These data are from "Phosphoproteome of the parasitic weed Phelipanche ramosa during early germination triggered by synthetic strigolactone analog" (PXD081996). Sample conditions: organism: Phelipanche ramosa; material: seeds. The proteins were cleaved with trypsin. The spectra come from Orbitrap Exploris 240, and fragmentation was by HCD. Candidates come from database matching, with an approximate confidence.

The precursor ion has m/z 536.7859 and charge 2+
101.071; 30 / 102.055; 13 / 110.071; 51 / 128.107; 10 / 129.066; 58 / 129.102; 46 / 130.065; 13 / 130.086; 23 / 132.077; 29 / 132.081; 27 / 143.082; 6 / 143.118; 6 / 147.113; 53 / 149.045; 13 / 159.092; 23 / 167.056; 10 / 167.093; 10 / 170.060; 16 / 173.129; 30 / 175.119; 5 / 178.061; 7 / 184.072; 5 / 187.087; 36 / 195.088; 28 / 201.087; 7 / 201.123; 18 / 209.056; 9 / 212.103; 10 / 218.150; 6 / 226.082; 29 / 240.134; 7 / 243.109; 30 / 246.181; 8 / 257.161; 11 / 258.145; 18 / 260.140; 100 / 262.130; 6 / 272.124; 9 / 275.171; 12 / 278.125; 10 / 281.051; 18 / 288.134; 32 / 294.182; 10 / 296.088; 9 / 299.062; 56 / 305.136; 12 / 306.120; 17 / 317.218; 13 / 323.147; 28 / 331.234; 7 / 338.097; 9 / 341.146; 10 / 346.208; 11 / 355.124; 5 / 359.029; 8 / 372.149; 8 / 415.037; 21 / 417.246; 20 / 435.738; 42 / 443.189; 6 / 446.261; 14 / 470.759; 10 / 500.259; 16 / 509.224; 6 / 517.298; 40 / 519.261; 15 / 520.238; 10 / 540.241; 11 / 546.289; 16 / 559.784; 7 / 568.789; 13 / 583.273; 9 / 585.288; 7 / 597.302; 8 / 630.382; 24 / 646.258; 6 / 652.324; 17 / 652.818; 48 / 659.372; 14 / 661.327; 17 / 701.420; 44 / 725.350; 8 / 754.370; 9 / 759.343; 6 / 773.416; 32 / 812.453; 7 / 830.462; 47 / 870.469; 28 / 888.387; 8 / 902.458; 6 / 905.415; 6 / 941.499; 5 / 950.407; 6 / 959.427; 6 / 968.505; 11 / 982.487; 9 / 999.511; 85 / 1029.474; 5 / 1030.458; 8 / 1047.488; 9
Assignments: none
Proposed peptide: unknown
Observed mass: 1071.557 Da